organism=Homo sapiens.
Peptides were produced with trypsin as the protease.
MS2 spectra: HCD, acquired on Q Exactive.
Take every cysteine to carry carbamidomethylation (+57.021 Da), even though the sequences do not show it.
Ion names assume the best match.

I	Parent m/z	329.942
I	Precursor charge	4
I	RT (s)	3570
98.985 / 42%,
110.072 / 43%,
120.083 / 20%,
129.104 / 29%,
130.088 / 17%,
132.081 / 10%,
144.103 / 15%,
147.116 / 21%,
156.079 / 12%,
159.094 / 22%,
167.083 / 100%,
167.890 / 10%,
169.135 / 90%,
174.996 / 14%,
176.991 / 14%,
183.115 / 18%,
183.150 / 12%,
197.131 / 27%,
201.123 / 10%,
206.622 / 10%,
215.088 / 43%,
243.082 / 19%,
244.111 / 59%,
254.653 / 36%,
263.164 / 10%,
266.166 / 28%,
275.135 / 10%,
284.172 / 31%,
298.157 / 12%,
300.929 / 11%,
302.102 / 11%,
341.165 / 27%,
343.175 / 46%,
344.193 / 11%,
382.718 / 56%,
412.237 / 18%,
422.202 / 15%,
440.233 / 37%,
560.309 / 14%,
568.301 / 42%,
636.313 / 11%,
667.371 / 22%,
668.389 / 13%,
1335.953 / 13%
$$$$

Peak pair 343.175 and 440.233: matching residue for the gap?
Peak-to-peak difference 97.058; matches proline (P), residue mass 97.053.

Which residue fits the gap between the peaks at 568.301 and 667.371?
The peaks are 99.070 apart, matching valine (V) with residue mass 99.068.

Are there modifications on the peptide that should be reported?
The answer is no.

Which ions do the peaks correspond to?
147.12 = y1 +K, 284.17 = y2 +H, 568.30 = y4 +FH, 667.37 = y5 +V, 382.72 = y6++ +P, 244.11 = b2 +WG, 343.18 = b3 +V, 440.23 = b4 +P, 129.10 = y1-H2O, 130.09 = y1-NH3, 412.24 = a4, 110.07 = Imm-H, 120.08 = Imm-F, 159.09 = Imm-W

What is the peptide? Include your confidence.
1. WGVPIPVFHHK | 99%

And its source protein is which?
Isoleucine--tRNA ligase, mitochondrial (IARS2, Q9NSE4), residues 528 to 538.

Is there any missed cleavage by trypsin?
Count: 0.

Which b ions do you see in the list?
b2, b3 and b4.

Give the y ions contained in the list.
y1, y2, y4, y5 and y6.